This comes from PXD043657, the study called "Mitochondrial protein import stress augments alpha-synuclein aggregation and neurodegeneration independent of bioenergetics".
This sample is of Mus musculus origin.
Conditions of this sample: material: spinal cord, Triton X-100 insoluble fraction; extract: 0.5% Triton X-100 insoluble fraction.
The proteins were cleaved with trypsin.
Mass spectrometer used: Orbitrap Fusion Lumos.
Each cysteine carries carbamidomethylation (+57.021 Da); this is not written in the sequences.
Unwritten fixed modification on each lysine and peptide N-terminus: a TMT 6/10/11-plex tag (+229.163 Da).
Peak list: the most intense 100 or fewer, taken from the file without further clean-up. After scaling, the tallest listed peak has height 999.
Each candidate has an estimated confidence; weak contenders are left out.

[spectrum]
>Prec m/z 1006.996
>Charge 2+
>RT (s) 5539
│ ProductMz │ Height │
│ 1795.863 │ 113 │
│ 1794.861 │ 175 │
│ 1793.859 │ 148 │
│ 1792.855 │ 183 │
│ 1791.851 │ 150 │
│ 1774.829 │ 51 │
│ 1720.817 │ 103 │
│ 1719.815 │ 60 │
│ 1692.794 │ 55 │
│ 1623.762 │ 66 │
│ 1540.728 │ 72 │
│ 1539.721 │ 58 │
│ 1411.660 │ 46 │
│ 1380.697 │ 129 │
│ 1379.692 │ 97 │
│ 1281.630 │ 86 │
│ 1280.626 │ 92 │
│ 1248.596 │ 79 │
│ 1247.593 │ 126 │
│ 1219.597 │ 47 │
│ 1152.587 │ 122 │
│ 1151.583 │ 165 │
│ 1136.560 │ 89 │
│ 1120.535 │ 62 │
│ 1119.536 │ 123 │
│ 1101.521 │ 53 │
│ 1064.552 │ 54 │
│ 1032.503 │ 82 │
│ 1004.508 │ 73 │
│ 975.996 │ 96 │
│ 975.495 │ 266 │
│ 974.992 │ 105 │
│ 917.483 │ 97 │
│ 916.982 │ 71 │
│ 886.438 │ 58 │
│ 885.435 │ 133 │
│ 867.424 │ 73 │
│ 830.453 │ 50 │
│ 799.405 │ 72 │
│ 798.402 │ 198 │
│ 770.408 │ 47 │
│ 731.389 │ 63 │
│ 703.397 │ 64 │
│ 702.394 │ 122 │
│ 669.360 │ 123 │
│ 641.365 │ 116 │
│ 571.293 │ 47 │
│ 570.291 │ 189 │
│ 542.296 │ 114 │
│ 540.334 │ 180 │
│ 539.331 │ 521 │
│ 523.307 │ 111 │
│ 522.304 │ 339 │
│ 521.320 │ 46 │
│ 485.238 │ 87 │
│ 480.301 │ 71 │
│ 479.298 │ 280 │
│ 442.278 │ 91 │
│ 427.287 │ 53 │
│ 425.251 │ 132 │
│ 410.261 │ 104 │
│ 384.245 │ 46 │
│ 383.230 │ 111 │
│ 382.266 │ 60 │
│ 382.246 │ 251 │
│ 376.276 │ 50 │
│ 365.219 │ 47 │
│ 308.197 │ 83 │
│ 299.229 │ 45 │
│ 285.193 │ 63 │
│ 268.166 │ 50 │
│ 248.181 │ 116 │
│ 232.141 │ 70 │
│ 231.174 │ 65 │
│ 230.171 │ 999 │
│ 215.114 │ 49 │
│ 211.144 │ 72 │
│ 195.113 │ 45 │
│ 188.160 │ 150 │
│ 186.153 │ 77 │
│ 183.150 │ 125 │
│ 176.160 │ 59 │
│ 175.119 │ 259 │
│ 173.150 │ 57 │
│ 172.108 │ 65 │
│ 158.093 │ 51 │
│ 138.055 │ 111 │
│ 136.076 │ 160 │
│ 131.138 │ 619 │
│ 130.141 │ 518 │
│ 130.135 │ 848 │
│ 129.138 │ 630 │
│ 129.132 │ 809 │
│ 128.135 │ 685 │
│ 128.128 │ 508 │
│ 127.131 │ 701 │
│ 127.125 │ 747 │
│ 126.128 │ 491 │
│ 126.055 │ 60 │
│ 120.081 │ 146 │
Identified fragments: whole tag (230.17), tag reporter (130.14), tag reporter (129.13), tag reporter (127.13), tag reporter (127.13), tag reporter (128.14), tag reporter (129.14), tag reporter (131.14), y5+ (539.33), tag reporter (130.14), tag reporter (128.13), tag reporter (126.13), y5-NH3+ (522.30), y1+ (175.12), b5-CH4SO+ (798.40), b3-CH4SO+ (570.29), y5+ 13C (540.33), y10+ (1151.58), imm(Y) (136.08), imm(F) (120.08), b6-CH4SO+ (885.44), y4-NH3+ (425.25), y12+ 13C (1380.70), b9-CH4SO+ (1247.59), b8-CH4SO+ (1119.54), b4-CH4SO+ (669.36), y6+ (702.39), y10+ 13C (1152.59), y5-NH3+ 13C (523.31), p-CH4SO++ (974.99), b2-CH4SO+ (410.26), y8+ (917.48), y12+ (1379.69), y11+ (1280.63), y4+ (442.28), y11+ 13C (1281.63), internal-PPL (308.20), b7-CH4SO+ (1032.50), b9-CH4SO+ 13C (1248.60), b5-CH4SO+ 13C (799.41), y13+ 13C (1540.73), y2+ (232.14), whole tag 13C (231.17), y6+ 13C (703.40), b8-CH4SO+ 13C (1120.54), y13+ (1539.72), b6-CH4SO+ 13C (886.44), y9+ (1064.55), y1-NH3+ (158.09), internal-PLG (268.17), y7+ (830.45), y2-NH3+ (215.11), internal-PPLG (365.22), b3-CH4SO+ 13C (571.29), a1+ (299.23)
Putative peptide: PM(+15.99)CVESFSQYPPLGR
Confidence: very likely
Theoretical neutral mass: 2011.9699 Da
Order not shown by the fragments: P1-M2, P12-L13